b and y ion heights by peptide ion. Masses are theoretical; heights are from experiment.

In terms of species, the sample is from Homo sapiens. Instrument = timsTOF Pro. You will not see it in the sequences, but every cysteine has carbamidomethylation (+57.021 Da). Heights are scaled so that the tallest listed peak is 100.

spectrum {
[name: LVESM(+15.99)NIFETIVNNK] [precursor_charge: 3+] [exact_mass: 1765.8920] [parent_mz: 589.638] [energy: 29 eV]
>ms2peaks
[261.156,78] = y2
[375.199,100] = y3
[429.234,52] = b4
[474.267,55] = y4
[539.301,48] = y9++
[713.356,82] = y12++
[827.411,68] = y14++
[1180.555,66] = b10
}

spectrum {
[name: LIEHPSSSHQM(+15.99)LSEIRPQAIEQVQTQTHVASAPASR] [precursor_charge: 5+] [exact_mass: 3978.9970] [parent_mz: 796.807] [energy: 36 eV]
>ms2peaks
[356.218,57] = b3
[430.241,81] = y4
[448.241,74] = y9++
[493.277,65] = b4
[498.765,95] = y10++
[501.278,46] = y5
[558.775,63] = b10++
[588.310,92] = y6
[632.293,100] = b11++
[659.347,70] = y7
[758.416,53] = y8
[796.872,66] = b14++
[895.474,63] = y9
[947.492,43] = y18++
[979.991,77] = b17++
[996.522,43] = y10
}

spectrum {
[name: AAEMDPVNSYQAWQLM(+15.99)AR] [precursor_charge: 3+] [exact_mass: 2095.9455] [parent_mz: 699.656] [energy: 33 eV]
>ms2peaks
[272.124,51] = b3
[393.191,77] = y3
[403.165,40] = b4
[410.710,53] = y6++
[506.276,31] = y4
[510.258,58] = y8++
[518.192,37] = b5
[615.244,73] = b6
[634.334,32] = y5
[635.306,88] = y10++
[714.313,52] = b7
[741.862,56] = y12++
[790.388,63] = y13++
[820.413,95] = y6
[891.451,100] = y7
[913.422,36] = y15++
[915.388,53] = b9
[977.943,46] = y16++
[1019.509,31] = y8
[1078.451,35] = b10
[1206.510,22] = b11
[1269.604,45] = y10
[1277.547,39] = b12
}

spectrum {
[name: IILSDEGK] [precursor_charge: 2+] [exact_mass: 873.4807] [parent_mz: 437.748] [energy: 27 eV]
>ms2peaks
[204.134,85] = y2
[333.177,68] = y3
[448.204,100] = y4
[535.236,64] = y5
[648.320,63] = y6
[728.383,80] = b7
[761.404,35] = y7
}

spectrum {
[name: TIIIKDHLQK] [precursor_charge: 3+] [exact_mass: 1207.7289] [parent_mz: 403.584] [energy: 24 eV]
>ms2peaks
[275.171,99] = y2
[441.264,100] = y7++
[497.806,93] = y8++
[525.314,48] = y4
[640.341,53] = y5
[768.436,58] = y6
[881.520,46] = y7
}

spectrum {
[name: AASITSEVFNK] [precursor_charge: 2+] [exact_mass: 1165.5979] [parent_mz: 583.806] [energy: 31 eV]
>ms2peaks
[230.114,59] = b3
[261.156,35] = y2
[343.198,32] = b4
[408.224,100] = y3
[444.245,45] = b5
[507.293,30] = y4
[531.277,31] = b6
[636.335,33] = y5
[660.320,13] = b7
[723.367,51] = y6
[759.388,8] = b8
[824.415,74] = y7
[906.457,23] = b9
[937.499,26] = y8
[1020.500,27] = b10
[1024.531,34] = y9
[1095.568,30] = y10
}

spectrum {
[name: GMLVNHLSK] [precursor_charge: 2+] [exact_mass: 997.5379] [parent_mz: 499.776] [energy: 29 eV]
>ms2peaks
[347.229,8] = y3
[484.288,77] = y4
[598.331,77] = y5
[652.324,30] = b6
[697.399,100] = y6
[810.483,74] = y7
[852.440,86] = b8
}

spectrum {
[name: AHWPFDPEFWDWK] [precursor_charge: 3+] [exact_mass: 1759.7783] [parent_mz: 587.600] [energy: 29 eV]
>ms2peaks
[333.192,46] = y2
[395.183,53] = b3
[448.219,47] = y3
[492.235,20] = b4
[504.235,100] = y7++
[634.298,36] = y4
[635.282,21] = y9++
[639.304,38] = b5
[754.331,36] = b6
[781.367,26] = y5
[910.409,17] = y6
[980.426,37] = b8
[1007.462,21] = y7
}

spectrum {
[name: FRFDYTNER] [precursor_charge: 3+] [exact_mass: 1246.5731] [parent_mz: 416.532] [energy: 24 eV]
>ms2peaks
[283.640,6] = b4++
[304.162,15] = y2
[304.177,10] = b2
[399.175,5] = y6++
[415.695,7] = b6++
[418.204,75] = y3
[451.245,9] = b3
[519.252,28] = y4
[550.760,13] = y8++
[566.272,100] = b4
[682.315,6] = y5
[729.336,15] = b5
[797.342,4] = y6
[830.383,1] = b6
[944.411,2] = y7
[944.426,2] = b7
}